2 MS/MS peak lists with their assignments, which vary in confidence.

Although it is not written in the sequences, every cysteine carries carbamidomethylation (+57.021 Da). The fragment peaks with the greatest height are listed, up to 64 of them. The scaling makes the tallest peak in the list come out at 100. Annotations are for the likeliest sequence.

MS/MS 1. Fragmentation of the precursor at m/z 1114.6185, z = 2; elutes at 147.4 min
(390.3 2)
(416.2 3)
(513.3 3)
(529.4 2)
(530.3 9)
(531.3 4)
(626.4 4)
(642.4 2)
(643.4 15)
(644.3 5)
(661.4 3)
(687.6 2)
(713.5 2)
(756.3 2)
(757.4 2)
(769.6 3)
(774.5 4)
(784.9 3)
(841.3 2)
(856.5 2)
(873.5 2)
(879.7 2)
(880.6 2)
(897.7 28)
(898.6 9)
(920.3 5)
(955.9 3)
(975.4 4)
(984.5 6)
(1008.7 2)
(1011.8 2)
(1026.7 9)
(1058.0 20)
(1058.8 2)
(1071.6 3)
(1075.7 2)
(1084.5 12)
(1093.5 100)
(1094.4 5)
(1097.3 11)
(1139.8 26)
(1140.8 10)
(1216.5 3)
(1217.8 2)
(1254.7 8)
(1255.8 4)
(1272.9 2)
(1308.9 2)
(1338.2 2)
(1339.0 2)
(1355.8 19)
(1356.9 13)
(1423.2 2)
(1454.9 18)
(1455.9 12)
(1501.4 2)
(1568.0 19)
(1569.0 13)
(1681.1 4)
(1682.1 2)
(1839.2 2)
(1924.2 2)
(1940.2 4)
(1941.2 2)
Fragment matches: b4 = 390.3; b6-18 = 530.3; b7-18 = 643.4; b7-18 M+1 = 644.3; b7 = 661.4; y6 = 687.6; b8 = 774.5; y15(2+) = 841.3; b9-17 = 856.5; b9 = 873.5; y8-18 = 879.7; y8-17 = 880.6; y8 = 897.7; y8 M+1 = 898.6; y17(2+) = 920.3; y18(2+) = 955.9; y19(2+) = 984.5; y9-18 = 1008.7; y9 = 1026.7; y20(2+) = 1058.0; b11-18 = 1071.6; y10 = 1139.8; y10 M+1 = 1140.8; y11 = 1254.7; y11 M+1 = 1255.8; y12 = 1355.8; y12 M+1 = 1356.9; y13 = 1454.9; y13 M+1 = 1455.9; y14 = 1568.0; y14 M+1 = 1569.0; y17 = 1839.2; b18 = 1940.2; b18 M+1 = 1941.2
Possible identities:
- (carb)-AFGAGTIIVTDLEPLRLEAAK | medium
Precursor neutral mass: 2227.222 Da

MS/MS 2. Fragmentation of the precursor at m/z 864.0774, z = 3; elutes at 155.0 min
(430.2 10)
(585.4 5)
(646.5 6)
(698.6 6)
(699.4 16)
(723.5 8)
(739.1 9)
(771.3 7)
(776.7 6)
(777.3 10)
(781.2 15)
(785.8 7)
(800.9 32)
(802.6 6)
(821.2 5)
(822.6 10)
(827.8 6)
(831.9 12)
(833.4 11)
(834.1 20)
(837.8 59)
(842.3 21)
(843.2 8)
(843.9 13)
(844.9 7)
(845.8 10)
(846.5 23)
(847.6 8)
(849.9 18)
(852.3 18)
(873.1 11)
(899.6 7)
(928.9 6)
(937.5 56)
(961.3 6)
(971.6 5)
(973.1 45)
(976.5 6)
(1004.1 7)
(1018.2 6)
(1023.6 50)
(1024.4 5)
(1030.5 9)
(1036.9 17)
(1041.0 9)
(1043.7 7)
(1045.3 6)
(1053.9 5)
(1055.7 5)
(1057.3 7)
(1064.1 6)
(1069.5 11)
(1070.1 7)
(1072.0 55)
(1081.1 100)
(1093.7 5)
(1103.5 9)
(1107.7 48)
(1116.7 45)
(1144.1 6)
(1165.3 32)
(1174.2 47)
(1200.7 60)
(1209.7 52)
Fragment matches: b4 = 430.2; y11(2+) = 723.5; y12(2+) = 781.2; y13(2+) = 837.8; b8 = 846.5; b8 M+1 = 847.6; y14(2+) = 873.1; y15(2+) = 937.5; y16(2+) = 973.1; y17(2+) = 1023.6; b10 = 1030.5; b18(2+) = 1036.9; y18(2+) = 1081.1; y19(2+) = 1116.7; y20(2+) = 1174.2; y21(2+) = 1209.7
Possible identities:
- (carb)-EADADTAEAIDFLEFYARQMLK | medium
Precursor neutral mass: 2589.210 Da

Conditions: The sample originates from Bacillus subtilis subsp. subtilis str. 168. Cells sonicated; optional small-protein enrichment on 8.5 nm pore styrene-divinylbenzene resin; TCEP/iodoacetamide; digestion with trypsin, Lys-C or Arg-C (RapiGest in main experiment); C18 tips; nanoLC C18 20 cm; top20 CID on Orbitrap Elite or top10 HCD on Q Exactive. Sample conditions: strain: 168 trp+; material: cells; extract: Lys-C digest; method: LTQ Orbitrap Elite, CID. Digestion enzyme: trypsin. Frag. method: CID. The fragment scans are low resolution (about ±0.5 m/z).